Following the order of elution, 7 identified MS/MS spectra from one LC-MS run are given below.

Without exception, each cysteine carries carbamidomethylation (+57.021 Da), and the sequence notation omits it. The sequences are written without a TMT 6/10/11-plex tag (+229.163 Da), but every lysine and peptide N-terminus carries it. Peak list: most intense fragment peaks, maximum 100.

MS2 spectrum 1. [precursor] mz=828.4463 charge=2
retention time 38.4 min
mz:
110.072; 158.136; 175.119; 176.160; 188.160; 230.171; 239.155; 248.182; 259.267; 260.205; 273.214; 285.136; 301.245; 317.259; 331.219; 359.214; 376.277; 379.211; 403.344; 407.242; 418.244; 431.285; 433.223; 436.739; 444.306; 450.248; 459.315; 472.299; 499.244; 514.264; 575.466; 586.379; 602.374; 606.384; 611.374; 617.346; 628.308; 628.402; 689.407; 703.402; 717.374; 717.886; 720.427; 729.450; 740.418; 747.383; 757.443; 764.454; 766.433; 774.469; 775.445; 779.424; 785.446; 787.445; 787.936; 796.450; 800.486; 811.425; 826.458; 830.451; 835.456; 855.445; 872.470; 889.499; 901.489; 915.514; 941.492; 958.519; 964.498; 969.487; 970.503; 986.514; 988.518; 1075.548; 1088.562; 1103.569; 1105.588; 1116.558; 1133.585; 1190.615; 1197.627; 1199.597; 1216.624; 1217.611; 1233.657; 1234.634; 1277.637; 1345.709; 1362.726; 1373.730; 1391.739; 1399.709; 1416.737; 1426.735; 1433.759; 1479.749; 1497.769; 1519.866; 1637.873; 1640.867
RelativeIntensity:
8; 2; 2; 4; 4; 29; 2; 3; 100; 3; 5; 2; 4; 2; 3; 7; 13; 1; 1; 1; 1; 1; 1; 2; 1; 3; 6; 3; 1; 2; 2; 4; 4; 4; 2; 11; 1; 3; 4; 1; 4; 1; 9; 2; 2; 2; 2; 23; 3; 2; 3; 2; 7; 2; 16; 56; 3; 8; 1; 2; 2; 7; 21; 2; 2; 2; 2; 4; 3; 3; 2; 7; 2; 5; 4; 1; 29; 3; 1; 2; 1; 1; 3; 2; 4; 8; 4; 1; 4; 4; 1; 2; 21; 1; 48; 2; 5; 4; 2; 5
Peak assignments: y1 (175.119), y4 (418.244), y8 (826.458), y11 (1197.627), b1 (331.219), b4 (717.374), b5 (830.451), b6 (901.489), b7 (988.518), b7-H2O (970.503), a2 (431.285), immonium H (110.072), cleaved tag (230.171)
Candidates: {"TQEEIASHIGVSR": 0.90}
PTMs: only the fixed ones
Precursor error: -3.7 ppm
Backbone bonds with an ion: 8 of 12
Protein's organism: Bacillus subtilis
Precursor neutral mass: 1654.878 Da

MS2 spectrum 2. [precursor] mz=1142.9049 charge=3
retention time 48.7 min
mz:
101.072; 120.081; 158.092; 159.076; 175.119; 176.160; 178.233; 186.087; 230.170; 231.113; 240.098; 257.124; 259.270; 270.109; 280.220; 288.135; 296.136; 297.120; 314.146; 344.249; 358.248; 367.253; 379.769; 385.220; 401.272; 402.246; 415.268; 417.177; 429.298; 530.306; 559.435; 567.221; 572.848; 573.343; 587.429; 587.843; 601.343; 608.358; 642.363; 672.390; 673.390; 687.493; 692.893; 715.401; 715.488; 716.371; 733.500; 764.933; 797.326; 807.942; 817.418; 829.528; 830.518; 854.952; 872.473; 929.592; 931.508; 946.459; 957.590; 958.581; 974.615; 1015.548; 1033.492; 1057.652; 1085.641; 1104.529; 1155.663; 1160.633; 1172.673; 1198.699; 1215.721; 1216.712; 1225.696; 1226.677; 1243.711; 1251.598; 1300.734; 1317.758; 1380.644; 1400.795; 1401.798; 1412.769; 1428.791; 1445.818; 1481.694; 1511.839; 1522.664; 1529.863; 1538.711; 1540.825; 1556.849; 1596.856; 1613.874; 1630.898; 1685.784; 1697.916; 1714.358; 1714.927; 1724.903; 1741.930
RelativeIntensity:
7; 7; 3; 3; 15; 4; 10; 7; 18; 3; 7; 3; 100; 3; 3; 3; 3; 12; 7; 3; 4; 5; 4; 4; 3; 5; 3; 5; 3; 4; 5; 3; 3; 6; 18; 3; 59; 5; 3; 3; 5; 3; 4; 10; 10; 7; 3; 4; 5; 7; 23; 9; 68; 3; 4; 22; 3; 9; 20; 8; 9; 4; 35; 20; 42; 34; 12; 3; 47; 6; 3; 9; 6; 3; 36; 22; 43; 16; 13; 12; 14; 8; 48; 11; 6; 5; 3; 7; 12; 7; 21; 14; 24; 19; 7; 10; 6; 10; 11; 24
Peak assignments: y1 (175.119), y3 (402.246), y4 (530.306), y5 (601.343), y6 (716.371), y7 (817.418), y8 (946.459), y9 (1033.492), y10 (1104.529), y11 (1251.598), y12 (1380.644), y13 (1481.694), y14 (1538.711), y15 (1685.784), b1 (587.429), b2 (715.488), b2^2+ (358.248), b3 (829.528), b3^2+ (415.268), b4 (957.590), b5 (1085.641), b6 (1172.673), b7 (1243.711), b8 (1300.734), b9 (1428.791), b10 (1556.849), b11 (1613.874), b12 (1741.930), y1-NH3 (158.092), y3-NH3 (385.220), b6-NH3 (1155.663), b7-H2O (1225.696), b7-NH3 (1226.677), b8-NH3^2+ (642.363), b11-NH3 (1596.856), b12-NH3 (1724.903), a1 (559.435), a2 (687.493), a4 (929.592), a5 (1057.652), a7 (1215.721), a9 (1400.795), internal SA (159.076), internal GQ (186.087), internal QQ (257.124), internal GQQ (314.146), immonium Q (101.072), immonium F (120.081), cleaved tag (230.170), a9 13C (1401.798)
Candidates: {"KQNQQSAGQQGQFGTEFASETDAQQVR": 0.99}
PTMs: only the fixed ones
Precursor error: -1.1 ppm
Backbone bonds with an ion: 25 of 26
Protein's organism: Bacillus subtilis
Precursor neutral mass: 3425.693 Da

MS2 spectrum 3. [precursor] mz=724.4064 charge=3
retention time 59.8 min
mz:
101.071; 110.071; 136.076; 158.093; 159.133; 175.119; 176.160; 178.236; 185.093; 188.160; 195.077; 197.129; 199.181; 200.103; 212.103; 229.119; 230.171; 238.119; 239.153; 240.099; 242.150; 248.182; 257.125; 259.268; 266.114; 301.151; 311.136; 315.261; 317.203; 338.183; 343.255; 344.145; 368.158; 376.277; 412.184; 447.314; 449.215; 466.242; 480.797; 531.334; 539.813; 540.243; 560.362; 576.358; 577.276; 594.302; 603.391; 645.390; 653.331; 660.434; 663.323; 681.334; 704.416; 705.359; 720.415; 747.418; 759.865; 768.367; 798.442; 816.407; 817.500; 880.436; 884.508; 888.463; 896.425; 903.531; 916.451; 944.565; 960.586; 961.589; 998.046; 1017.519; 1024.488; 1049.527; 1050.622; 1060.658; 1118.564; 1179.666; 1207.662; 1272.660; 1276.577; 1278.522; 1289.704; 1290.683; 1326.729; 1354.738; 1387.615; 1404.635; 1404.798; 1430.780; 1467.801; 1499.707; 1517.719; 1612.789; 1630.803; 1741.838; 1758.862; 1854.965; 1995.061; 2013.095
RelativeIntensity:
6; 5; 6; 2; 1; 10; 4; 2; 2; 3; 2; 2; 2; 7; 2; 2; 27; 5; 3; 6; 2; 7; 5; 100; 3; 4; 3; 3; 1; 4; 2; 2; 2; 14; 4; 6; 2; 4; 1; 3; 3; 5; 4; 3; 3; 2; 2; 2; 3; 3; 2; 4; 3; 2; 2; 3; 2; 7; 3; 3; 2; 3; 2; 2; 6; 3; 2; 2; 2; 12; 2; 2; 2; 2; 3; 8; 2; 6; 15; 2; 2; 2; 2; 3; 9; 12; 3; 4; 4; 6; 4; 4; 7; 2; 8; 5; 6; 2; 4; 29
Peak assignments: y1 (376.277), y2 (447.314), y3 (576.358), y4 (704.416), y5 (817.500), y11^2+ (884.508), b1 (317.203), b6^2+ (539.813), b7 (1207.662), b8 (1354.738), b10^2+ (798.442), a7 (1179.666), a8 (1326.729), immonium Q (101.071), cleaved tag (230.171)
Candidates: {"SSSKTEEFLQEAK": 0.90}
PTMs: only the fixed ones
Precursor error: -5.4 ppm
Backbone bonds with an ion: 9 of 12
Protein's organism: Bacillus subtilis
Precursor neutral mass: 2170.197 Da

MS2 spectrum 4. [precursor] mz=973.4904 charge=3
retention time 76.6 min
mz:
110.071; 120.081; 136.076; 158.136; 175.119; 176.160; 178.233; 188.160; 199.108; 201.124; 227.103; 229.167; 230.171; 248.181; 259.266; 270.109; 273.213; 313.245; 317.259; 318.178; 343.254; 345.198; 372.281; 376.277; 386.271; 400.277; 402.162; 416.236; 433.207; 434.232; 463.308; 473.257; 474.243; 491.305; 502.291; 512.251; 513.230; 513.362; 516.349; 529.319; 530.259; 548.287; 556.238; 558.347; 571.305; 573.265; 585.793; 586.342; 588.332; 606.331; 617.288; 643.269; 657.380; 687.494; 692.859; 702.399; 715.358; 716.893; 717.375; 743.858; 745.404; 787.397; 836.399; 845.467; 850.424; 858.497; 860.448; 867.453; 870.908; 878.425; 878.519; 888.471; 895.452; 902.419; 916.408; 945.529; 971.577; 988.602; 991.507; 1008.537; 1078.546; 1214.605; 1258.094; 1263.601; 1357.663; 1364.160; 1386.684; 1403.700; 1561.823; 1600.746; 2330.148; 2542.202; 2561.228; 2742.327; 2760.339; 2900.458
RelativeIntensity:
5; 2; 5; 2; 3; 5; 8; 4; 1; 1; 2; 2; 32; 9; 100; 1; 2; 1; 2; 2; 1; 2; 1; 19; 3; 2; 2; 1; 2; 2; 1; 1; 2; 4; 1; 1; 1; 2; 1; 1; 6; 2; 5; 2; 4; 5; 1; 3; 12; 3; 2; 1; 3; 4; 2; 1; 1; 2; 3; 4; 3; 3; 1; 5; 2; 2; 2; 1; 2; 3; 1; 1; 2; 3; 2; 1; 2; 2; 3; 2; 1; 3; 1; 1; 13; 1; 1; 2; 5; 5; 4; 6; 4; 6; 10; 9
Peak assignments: y1 (376.277), y2 (491.305), y3 (606.331), y6 (988.602), y10^2+ (716.893), y11 (1561.823), b1 (386.271), b3 (588.332), b6 (895.452), b7 (1008.537), b8^2+ (548.287), b10 (1357.663), b11^2+ (743.858), b12 (1600.746), b13^2+ (836.399), b14^2+ (916.408), b19^2+ (1214.605), y4-NH3 (745.404), y5-NH3 (858.497), y6-NH3 (971.577), y20-H2O^2+ (1258.094), b3-NH3 (571.305), b5-NH3 (715.358), b6-NH3 (878.425), b7-NH3 (991.507), b8-NH3 (1078.546), b20-NH3^2+ (1263.601), a6 (867.453), immonium F (120.081), immonium Y (136.076), cleaved tag (230.171)
Candidates: {"RSDGSYISFDENACVIIRDDK": 0.90}
PTMs: only the fixed ones
Precursor error: -5.2 ppm
Backbone bonds with an ion: 14 of 20
Protein's organism: Bacillus subtilis
Precursor neutral mass: 2917.449 Da

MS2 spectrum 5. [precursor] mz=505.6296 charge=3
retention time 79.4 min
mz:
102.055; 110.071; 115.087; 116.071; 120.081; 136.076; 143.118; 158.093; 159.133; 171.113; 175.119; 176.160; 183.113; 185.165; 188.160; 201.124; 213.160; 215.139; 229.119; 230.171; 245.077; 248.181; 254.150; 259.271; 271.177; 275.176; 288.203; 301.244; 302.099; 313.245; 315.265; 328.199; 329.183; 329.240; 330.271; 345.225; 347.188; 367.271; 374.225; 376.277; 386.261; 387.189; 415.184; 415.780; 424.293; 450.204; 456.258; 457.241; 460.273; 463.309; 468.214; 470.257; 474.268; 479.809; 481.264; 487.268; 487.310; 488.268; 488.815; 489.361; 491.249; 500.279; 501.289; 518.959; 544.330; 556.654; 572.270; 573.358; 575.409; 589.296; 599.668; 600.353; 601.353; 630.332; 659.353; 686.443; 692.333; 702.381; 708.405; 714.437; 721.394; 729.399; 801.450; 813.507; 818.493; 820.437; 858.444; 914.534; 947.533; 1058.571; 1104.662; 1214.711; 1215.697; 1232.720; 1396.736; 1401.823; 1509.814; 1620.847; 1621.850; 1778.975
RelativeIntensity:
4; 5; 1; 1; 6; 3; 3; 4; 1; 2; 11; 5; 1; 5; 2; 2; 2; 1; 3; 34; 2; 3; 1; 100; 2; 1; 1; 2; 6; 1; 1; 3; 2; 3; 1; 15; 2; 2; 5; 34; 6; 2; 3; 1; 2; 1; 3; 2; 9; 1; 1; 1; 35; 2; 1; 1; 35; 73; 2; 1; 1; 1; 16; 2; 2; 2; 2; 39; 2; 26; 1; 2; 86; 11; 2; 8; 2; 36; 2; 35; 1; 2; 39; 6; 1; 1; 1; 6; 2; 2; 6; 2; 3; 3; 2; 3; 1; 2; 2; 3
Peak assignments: y1 (175.119), y2 (288.203), y3 (345.225), y4 (474.268), y5 (589.296), y6 (702.381), y7 (801.450), y8 (914.534), b2 (374.225), b3 (488.268), b4 (601.353), b5 (714.437), b6 (813.507), y1-NH3 (158.093), y2-NH3 (271.177), y3-NH3 (328.199), y4-H2O (456.258), y4-NH3 (457.241), y5-NH3 (572.270), b3-H2O (470.257), a3 (460.273), a4 (573.358), a5 (686.443), internal GI-CO (143.118), internal GI (171.113), internal LV-CO (185.165), internal LD-CO (201.124), internal LV (213.160), internal LD (229.119), internal DE (245.077), internal DEG (302.099), internal LDEG (415.184), immonium E (102.055), cleaved tag (230.171)
Candidates: {"GSNLLVLDEGIR": 0.99}
PTMs: only the fixed ones
Precursor error: +0.2 ppm
Backbone bonds with an ion: 10 of 11
Protein's organism: Bacillus subtilis
Precursor neutral mass: 1513.867 Da

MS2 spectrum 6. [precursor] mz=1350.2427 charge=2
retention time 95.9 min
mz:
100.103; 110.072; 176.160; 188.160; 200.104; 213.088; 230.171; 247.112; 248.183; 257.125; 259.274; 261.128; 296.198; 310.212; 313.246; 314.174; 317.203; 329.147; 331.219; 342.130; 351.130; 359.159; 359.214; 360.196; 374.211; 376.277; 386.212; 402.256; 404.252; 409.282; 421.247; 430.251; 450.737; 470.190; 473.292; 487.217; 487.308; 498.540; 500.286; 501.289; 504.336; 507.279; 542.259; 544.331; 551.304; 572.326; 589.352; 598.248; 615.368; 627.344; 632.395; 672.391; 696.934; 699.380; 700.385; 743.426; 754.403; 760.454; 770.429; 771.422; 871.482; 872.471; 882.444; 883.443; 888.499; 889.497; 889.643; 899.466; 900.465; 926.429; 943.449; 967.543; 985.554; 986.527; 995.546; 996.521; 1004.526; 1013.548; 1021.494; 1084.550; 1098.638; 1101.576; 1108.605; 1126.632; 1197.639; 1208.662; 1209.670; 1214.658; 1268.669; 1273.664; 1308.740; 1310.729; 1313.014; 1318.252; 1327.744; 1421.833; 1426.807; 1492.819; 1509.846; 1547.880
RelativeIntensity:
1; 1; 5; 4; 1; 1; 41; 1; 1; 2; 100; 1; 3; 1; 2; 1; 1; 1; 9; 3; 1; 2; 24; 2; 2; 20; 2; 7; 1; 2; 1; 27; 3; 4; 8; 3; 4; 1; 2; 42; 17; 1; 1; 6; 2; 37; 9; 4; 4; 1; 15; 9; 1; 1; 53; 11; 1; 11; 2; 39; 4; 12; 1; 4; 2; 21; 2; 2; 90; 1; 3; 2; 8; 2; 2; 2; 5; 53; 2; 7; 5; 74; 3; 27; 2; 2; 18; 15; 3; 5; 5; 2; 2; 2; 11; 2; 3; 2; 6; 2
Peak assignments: y1 (376.277), y2 (504.336), y3 (632.395), y4 (760.454), y5 (889.497), y6 (1004.526), y7 (1101.576), y8 (1214.658), y9 (1327.744), y10 (1426.807), b1 (359.214), b2 (430.251), b3 (501.289), b4 (572.326), b5 (700.385), b6 (771.422), b7 (900.465), b8 (1013.548), b9 (1126.632), b10 (1273.664), y2-NH3 (487.308), y3-NH3 (615.368), y4-NH3 (743.426), y5-H2O (871.482), y5-NH3 (872.471), y7-NH3 (1084.550), y8-NH3 (1197.639), y9-NH3 (1310.729), y11-CH4SO (1509.846), b6-NH3 (754.403), b7-NH3 (883.443), b8-H2O (995.546), b8-NH3 (996.521), b10-CH4SO (1209.670), b11-CH4SO (1308.740), b12-CH4SO (1421.833), a1 (331.219), a2 (402.256), a3 (473.292), a4 (544.331), a5 (672.391), a8 (985.554), a9 (1098.638), internal AQ (200.104), internal PD (213.088), internal M(ox)V (247.112), internal QQ (257.125), internal IM(ox) (261.128), internal AEI (314.174), internal QAE (329.147), internal PDE (342.130), internal IM(ox)V (360.196), internal IIM(ox) (374.211), internal PDEQ (470.190), internal PDEQQ (598.248), cleaved tag (230.171)
Candidates: {"EAAAQAEIIM(ox)VLLPDEQQQK": 0.99}
PTMs: oxidation on M10
Precursor error: +3.4 ppm
Backbone bonds with an ion: 19 of 19
Protein's organism: Bacillus subtilis
Precursor neutral mass: 2698.471 Da

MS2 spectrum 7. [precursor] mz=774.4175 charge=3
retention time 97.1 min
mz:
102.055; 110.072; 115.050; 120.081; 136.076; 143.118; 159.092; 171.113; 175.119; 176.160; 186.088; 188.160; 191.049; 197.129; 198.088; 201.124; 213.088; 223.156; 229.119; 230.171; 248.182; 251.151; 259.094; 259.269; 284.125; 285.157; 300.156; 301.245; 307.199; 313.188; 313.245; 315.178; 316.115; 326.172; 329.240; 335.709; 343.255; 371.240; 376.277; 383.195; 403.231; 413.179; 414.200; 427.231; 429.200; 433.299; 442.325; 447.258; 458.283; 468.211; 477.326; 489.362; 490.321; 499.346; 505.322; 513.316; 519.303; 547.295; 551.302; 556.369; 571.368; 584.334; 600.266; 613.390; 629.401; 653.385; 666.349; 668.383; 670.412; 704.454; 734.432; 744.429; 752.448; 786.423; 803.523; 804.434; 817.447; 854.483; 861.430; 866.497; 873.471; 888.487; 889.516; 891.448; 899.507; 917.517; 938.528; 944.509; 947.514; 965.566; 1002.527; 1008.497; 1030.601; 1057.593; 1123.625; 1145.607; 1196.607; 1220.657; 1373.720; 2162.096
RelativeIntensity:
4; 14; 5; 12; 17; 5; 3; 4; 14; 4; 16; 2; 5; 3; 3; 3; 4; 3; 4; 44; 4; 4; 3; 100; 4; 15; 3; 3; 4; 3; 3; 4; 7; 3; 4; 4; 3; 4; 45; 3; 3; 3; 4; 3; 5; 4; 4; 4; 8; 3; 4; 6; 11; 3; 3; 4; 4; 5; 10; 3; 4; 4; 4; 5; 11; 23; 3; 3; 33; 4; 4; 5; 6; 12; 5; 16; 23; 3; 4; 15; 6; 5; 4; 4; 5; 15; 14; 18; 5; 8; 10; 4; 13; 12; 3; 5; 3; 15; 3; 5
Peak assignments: y1 (175.119), y3 (403.231), y5 (629.401), y6 (744.429), y7 (873.471), y8 (944.509), y9 (1057.593), y10 (1220.657), b1 (329.240), b2 (442.325), b3 (499.346), b4 (556.369), b5 (613.390), b6 (670.412), b7 (817.447), b8 (888.487), b9 (1002.527), b9-CH4SO (938.528), a1 (301.245), internal ANV (285.157), internal AED (316.115), internal LAED (429.200), immonium E (102.055), immonium Y (136.076), cleaved tag (230.171)
Candidates: {"VIGGGGM(ox)ANVYLAEDIILDR": 0.99}
PTMs: oxidation on M7
Precursor error: +0.3 ppm
Backbone bonds with an ion: 17 of 19
Protein's organism: Bacillus subtilis
Precursor neutral mass: 2320.231 Da

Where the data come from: Organism of origin: Bacillus subtilis PY79. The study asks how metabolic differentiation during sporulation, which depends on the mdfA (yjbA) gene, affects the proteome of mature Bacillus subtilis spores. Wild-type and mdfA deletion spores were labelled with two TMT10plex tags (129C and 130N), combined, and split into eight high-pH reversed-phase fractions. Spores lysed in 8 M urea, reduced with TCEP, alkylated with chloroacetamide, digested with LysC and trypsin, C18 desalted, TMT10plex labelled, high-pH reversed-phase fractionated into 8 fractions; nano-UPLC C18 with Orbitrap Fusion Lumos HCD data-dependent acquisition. Sample conditions: strain: PY79; material: mature spores; extract: high pH reversed-phase peptide fraction; fraction: 3. Protease: trypsin.